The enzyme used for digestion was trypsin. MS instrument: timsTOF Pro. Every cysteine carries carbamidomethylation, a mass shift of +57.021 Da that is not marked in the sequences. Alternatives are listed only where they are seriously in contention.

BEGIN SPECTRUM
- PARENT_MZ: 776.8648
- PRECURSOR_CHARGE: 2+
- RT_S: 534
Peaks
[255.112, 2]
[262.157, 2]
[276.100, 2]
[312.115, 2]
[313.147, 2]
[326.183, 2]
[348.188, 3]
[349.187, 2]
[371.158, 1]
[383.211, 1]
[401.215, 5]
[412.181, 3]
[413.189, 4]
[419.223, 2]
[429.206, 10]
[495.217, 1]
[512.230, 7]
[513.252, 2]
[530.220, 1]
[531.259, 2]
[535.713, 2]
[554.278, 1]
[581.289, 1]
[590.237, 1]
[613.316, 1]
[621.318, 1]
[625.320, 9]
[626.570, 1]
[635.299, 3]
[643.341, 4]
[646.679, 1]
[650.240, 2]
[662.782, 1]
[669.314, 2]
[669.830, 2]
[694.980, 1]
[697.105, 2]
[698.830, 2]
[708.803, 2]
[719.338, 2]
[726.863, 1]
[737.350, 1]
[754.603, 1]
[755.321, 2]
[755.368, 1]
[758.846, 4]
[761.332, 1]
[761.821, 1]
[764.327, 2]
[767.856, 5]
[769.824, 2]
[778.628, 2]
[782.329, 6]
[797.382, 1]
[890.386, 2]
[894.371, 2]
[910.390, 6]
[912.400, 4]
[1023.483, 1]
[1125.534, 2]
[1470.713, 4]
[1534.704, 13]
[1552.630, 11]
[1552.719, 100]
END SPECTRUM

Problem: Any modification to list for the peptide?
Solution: Yes, oxidation on M9.

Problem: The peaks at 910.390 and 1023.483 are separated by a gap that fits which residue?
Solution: It works out to 113.093, which fits leucine or isoleucine (L/I) (residue mass 113.084).

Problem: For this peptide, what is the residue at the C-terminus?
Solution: That is lysine (K).

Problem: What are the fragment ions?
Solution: 348.19 y3; 401.22 y4-H2O; 412.18 b5-NH3; 419.22 y4; 429.21 b5; 625.32 b7-H2O; 635.30 y6; 643.34 b7; 669.31 y12(2+); 764.33 y7-H2O; 767.86 precursor-H2O(2+); 782.33 y7; 910.39 y8; 1023.48 y9; 1552.72 precursor

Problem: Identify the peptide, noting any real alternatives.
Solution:
#1 GTGNVTIQM[Oxidation]TDASNK - firm

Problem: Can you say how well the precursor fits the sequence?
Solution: Calc. m/z 776.8672, error -3.1 ppm.

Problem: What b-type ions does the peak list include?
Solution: b5 and b7.